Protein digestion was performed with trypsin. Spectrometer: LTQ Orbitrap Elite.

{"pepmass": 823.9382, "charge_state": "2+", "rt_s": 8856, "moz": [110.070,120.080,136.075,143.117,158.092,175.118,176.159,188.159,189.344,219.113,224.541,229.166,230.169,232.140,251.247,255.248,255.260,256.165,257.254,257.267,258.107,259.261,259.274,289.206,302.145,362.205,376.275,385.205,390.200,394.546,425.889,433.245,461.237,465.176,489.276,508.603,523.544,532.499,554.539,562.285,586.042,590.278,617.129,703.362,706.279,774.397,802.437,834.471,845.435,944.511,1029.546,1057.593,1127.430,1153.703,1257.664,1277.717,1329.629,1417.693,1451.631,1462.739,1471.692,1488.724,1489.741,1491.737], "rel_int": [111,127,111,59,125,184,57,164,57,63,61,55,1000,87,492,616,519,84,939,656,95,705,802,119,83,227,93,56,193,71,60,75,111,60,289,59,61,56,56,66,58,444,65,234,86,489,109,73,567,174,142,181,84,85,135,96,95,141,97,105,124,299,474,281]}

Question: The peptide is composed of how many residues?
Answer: Length: 14 residues.

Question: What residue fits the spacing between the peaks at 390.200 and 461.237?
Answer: They sit 71.037 apart, and that matches alanine (A) (residue mass 71.037).

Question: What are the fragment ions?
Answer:
230.169 → cleaved tag
845.435 → b6+
774.397 → b5+
590.278 → b3+
489.276 → y5+
703.362 → b4+
362.205 → a1+
390.200 → b1+
175.118 → y1+
1057.593 → y11+
944.511 → y10+
1029.546 → b8+
1257.664 → y13+
158.092 → y1-NH3+
461.237 → b2+
802.437 → y8+
258.107 → internal AEG
232.140 → y2+
256.165 → internal IAA
302.145 → y3-NH3+
433.245 → a2+
562.285 → a3+
385.205 → internal AEIA

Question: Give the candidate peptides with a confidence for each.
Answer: [TMT6plex]-C[Carbamidomethyl]AEIAAIAEGLSGR (confidence 99%)

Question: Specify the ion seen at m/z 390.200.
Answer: m/z 390.200 corresponds to b1+, i.e. the first residue (C), charge 1+.

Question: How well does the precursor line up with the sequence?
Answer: Calculated m/z 823.9403 implies an error of -2.5 ppm.

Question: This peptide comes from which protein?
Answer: ATPase family AAA domain-containing protein 3A/B (MGAL_10B010588, A0A8B6FXI6), residues 145 to 158.

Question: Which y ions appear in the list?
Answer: y1, y2, y5, y8, y10, y11 and y13.